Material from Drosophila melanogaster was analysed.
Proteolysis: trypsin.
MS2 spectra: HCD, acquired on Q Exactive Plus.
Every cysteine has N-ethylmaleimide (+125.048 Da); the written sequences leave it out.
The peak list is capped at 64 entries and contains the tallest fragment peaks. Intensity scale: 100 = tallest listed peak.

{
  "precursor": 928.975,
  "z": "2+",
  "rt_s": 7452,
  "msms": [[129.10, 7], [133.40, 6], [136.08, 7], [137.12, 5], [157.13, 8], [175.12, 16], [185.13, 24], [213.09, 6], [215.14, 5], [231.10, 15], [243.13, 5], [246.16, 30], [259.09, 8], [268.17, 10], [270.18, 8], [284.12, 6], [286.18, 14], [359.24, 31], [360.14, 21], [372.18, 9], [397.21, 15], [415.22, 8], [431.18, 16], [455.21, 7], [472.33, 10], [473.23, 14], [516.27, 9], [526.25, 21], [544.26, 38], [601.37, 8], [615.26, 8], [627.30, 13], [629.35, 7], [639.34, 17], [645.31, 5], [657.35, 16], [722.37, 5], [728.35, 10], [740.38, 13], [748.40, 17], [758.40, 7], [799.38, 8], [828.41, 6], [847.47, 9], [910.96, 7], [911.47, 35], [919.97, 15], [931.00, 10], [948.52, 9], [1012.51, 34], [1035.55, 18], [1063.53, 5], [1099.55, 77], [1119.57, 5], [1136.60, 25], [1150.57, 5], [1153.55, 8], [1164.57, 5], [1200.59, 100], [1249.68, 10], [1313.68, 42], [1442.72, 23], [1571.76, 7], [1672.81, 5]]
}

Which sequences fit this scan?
{"IATEELTSTYM[Oxidation]EIIAR": "99%"}

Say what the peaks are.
{"y10": 1200.59, "y9": 1099.55, "y11": 1313.68, "b5": 544.26, "y7": 911.47, "y8": 1012.51, "y3": 359.24, "y2": 246.16, "y10-CH4SO": 1136.60, "b2": 185.13, "y12": 1442.72, "b5-H2O": 526.25, "int TEE": 360.14, "y9-CH4SO": 1035.55, "y6": 748.40, "b6-H2O": 639.34, "y1": 175.12, "int ATEE": 431.18, "b6": 657.35, "int TE": 231.10, "precursor-H2O^2": 919.97, "b4-H2O": 397.21, "b3": 286.18, "int TEEL": 473.23, "b7-H2O": 740.38, "b3-H2O": 268.17, "y4": 472.33, "y11-CH4SO": 1249.68, "a5": 516.27, "int EEL": 372.18, "y7-CH4SO": 847.47, "y8-CH4SO": 948.52, "y5": 601.37, "int EE": 259.09, "b4": 415.22, "a2": 157.13, "imm. Y": 136.08, "y13": 1571.76, "b7": 758.40, "a6": 629.35, "int TE-H2O": 213.09, "int LT": 215.14, "y14": 1672.81, "int EL": 243.13}

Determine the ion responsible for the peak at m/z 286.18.
That peak, m/z 286.18, is b3: the first 3 residues (IAT), charge 1+.

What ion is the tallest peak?
m/z 1200.59: y10, the last 10 residues (TSTYMEIIAR), charge 1+.